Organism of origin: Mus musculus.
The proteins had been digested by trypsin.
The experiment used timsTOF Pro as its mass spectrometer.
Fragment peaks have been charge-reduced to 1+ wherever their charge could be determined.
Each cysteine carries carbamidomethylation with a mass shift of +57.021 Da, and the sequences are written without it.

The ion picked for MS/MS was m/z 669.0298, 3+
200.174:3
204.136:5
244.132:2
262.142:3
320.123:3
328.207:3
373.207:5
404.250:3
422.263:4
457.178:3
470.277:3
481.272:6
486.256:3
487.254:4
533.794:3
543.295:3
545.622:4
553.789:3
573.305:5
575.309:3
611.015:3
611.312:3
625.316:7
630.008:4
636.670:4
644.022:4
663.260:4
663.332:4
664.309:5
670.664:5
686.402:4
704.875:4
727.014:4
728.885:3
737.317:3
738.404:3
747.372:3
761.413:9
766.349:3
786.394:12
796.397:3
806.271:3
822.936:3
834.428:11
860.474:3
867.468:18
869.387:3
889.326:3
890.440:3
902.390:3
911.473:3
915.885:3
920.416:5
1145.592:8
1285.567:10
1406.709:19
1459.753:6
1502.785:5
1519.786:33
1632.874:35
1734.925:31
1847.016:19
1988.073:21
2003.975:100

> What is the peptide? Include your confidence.
1) GTLTILNFHGNVISYIDK	almost certain

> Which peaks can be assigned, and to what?
| m/z | ion |
|---|---|
| 244.132 | y2-H2O |
| 262.142 | y2 |
| 373.207 | b4 |
| 573.305 | y10 2+ |
| 625.316 | y5 |
| 738.404 | y6 |
| 860.474 | b8 |
| 867.468 | y15 2+ |
| 1145.592 | y10 |
| 1406.709 | y12 |
| 1502.785 | y13-NH3 |
| 1519.786 | y13 |
| 1632.874 | y14 |
| 1847.016 | y16 |

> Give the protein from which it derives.
Leucine rich repeat containing 37A (Lrrc37a, B1AWG4), residues 2392 to 2409.

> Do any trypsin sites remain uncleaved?
None.

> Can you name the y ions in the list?
y2, y5, y6, y10, y12, y13, y14, y15 and y16.